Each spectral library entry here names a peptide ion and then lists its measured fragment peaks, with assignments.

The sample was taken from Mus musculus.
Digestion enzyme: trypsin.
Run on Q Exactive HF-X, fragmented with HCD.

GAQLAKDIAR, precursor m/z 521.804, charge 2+
84.045	11	imm. Q-NH3
84.081	34	imm. K-NH3
86.097	57	imm. L/I
101.071	62	a_2
129.066	26	b_2
129.102	58	?
147.113	29	?
175.119	37	y_1
197.129	36	?
215.139	100	?
243.137	21	?
244.165	35	?
257.124	46	b_3
261.156	18	?
299.063	14	?
301.060	16	?
312.155	18	?
353.192	16	?
359.239	19	y_3
370.208	10	b_4
397.244	9	?
401.743	19	?
425.240	11	?
448.768	11	y_8-H2O^2
449.262	22	y_8-NH3^2
458.285	12	?
474.267	18	y_4
503.295	29	?
513.801	39	?
597.318	21	?
602.363	58	y_5
629.331	9	?
629.659	11	?
629.991	12	?
673.399	49	y_6
715.447	12	?
761.372	6	?
785.441	8	?
786.485	31	y_7
802.478	57	?
Match probability: 0.99

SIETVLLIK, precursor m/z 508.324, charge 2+
72.081	41	imm. V
84.045	11	imm. E-H2O
84.081	27	imm. K-NH3
86.097	96	imm. L/I
87.056	4	?
120.081	24	?
129.102	42	y_1-H2O
130.086	14	y_1-NH3
136.076	14	?
147.113	22	y_1
173.129	100	a_2
200.140	4	?
201.124	23	b_2
215.139	4	?
227.176	5	internal LL
234.145	7	?
260.197	6	y_2
312.154	3	b_3-H2O
314.209	3	internal TVL
330.166	4	b_3
347.229	2	?
366.130	4	?
373.280	6	y_3
413.252	8	?
425.240	4	?
427.292	3	internal TVLL
443.252	7	internal IETV
448.261	3	?
486.365	4	y_4
510.296	3	?
526.335	8	?
527.800	4	?
538.325	4	?
556.333	4	?
639.422	4	?
686.483	6	y_6
710.456	4	?
712.348	6	?
797.509	4	y_7-H2O
815.524	18	y_7
Match probability: 0.99

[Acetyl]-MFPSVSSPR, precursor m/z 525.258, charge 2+
84.045	2	?
84.081	7	?
86.097	20	?
87.056	2	?
88.040	1	?
98.061	1	?
110.072	10	?
120.081	100	imm. F
129.102	10	?
130.065	9	?
159.092	14	?
185.092	9	internal PS
201.124	18	?
204.134	4	?
217.134	4	internal FP-CO
245.128	3	internal FP
255.145	3	y_2-NH3
266.150	4	?
307.120	2	?
321.126	2	b_2
324.145	4	?
359.205	3	y_3
365.198	34	y_7^2
438.736	3	y_8^2
446.236	15	y_4
446.300	1	?
462.240	2	?
494.240	2	?
545.304	14	y_5
567.775	1	?
614.328	1	y_6-H2O
632.336	24	y_6
642.324	1	?
711.382	3	y_7-H2O
712.375	1	?
715.374	1	?
729.389	40	y_7
786.416	3	?
850.411	2	?
876.464	3	y_8
Match probability: 0.99

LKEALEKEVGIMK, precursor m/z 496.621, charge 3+
129.102	100	y_1-H2O
130.086	20	y_1-NH3
136.076	20	?
143.118	48	?
147.113	31	y_1
171.113	19	?
204.134	9	?
215.139	10	?
217.137	9	?
233.095	11	?
243.133	9	?
278.153	13	y_2
301.188	3	?
317.219	3	?
371.232	3	b_3
374.242	3	?
448.260	7	y_4
464.787	4	?
520.972	4	?
547.329	5	y_5
559.318	4	y_10^2
576.338	8	?
577.340	13	?
578.342	14	?
614.833	7	y_11-H2O^2
623.839	10	y_11^2
676.369	6	y_6
687.886	11	y_12^2
688.386	11	y_12^2 iso1
705.380	4	?
706.381	13	?
707.383	19	?
731.429	9	?
747.399	6	?
780.462	5	?
804.462	5	y_7
819.467	5	?
820.466	18	?
860.476	6	?
933.505	4	y_8
Match probability: 0.99

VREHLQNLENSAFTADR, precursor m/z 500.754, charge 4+
147.113	17	?
159.092	13	?
159.113	15	?
169.134	10	?
175.119	70	y_1
176.107	10	?
217.137	41	?
223.156	14	internal HL-CO
226.119	26	?
245.132	22	?
251.150	23	internal HL
276.155	22	?
319.172	10	?
355.161	19	?
361.183	33	y_3
378.201	13	?
382.215	17	b_6^2
439.236	68	b_7^2
456.231	27	?
462.231	72	y_4
481.779	20	?
495.779	34	b_8^2
560.298	40	b_9^2
609.299	100	y_5
617.320	30	b_10^2
635.368	20	b_5
642.310	28	?
652.328	19	b_11-NH3^2
755.394	32	?
757.378	9	?
758.366	6	?
763.424	14	b_6
815.427	13	?
829.385	6	?
868.470	5	?
871.427	11	?
877.465	12	b_7
990.546	6	b_8
1119.592	8	b_9
1120.580	4	?
Match probability: 0.99